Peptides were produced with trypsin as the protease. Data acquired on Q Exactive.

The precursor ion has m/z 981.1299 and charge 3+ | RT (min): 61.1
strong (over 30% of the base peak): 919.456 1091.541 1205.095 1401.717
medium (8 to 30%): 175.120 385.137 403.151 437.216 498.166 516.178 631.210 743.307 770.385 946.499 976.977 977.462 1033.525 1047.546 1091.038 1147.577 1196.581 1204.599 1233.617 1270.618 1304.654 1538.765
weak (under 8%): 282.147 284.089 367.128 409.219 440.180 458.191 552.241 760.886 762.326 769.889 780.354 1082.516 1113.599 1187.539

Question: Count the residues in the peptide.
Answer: The peptide is 27 residues long.

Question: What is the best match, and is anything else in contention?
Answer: EGDTMNLDIDPTTHPAWTGGSQTLLDR
Match confidence: confident

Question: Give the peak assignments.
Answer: 1401.717: y13; 919.456: y17^2+; 1091.541: y20^2+ iso1; 1205.095: y22^2+ iso1; 385.137: b4-H2O; 1091.038: y20^2+; 976.977: y18^2+; 1047.546: y10; 946.499: y9; 1033.525: y19^2+; 1204.599: y22^2+; 1147.577: y21^2+; 175.120: y1; 1233.617: y11; 437.216: int PTTH; 1538.765: y14; 743.307: b7-H2O; 403.151: b4; 1304.654: y12; 770.385: y14^2+ iso1; 631.210: b6-NH3; 516.178: b5-H2O; 769.889: y14^2+; 284.089: b3-H2O; 760.886: y14-H2O^2+; 1082.516: y20-NH3^2+; 762.326: b14-NH3^2+

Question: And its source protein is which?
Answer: Large ribosomal subunit protein bL31 (rpmE, Q57BG4), residues 31 to 57.

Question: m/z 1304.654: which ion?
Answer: Assignment for m/z 1304.654: y12, i.e. the last 12 residues (AWTGGSQTLLDR), charge 1+.

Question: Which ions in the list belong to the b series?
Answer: b4.

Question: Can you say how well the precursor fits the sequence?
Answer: Expected m/z 981.1259; deviation +4.0 ppm.